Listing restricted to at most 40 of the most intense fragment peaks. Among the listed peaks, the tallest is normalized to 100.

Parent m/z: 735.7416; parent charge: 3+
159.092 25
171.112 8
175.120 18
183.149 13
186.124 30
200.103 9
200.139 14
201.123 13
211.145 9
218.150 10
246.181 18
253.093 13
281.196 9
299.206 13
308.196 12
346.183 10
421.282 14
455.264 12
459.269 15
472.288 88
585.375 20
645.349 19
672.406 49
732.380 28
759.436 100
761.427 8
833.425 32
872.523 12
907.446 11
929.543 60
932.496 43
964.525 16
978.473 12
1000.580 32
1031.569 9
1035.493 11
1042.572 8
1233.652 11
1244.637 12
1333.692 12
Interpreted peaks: 175.12 -> y1 +R, 472.29 -> y4 +PVT, 585.38 -> y5 +L, 672.41 -> y6 +S, 759.44 -> y7 +S, 872.52 -> y8 +L, 929.54 -> y9 +G, 1000.58 -> y10 +A, 186.12 -> b2 +GK, 299.21 -> b3 +I, 1042.57 -> b9, 1333.69 -> b12 +YAG, 455.26 -> y4-17, 281.20 -> b3-18, 171.11 -> int GL, 183.15 -> int IP-28, 201.12 -> int LS, 211.15 -> int IP, 308.20 -> int IPP, 421.28 -> int IPPL
Plausible peptides:
  GKIPPLLC[Carbamidomethyl]YYAGLSSLPVTR, probability 0.99
Elemental formula: C102H165N25O27S
Matched intensity: 62%
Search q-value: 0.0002
From protein: HpcH/HpaI aldolase/citrate lyase domain-containing protein (BJF96_g15, A0A2J8CHM9)
Species: Verticillium dahliae
Order taken from the database: G1-K2, P4-Y9, P17-T19

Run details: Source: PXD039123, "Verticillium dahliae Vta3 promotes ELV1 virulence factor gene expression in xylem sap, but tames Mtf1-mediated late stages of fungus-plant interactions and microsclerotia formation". The sample was taken from Verticillium dahliae JR2. Mycelium grown 5 days in potato dextrose medium; protein extraction, GFP-Trap agarose pull-down, chloroform-methanol extraction, trypsin digest with RapiGest, StageTip cleanup; nanoLC-MS/MS on Q Exactive HF (HCD), MaxQuant/Perseus label-free analysis. Digestion was done with trypsin. Instrument | Q Exactive HF. Fragment m/z values are singly charged equivalents where a charge could be assigned, and as recorded otherwise.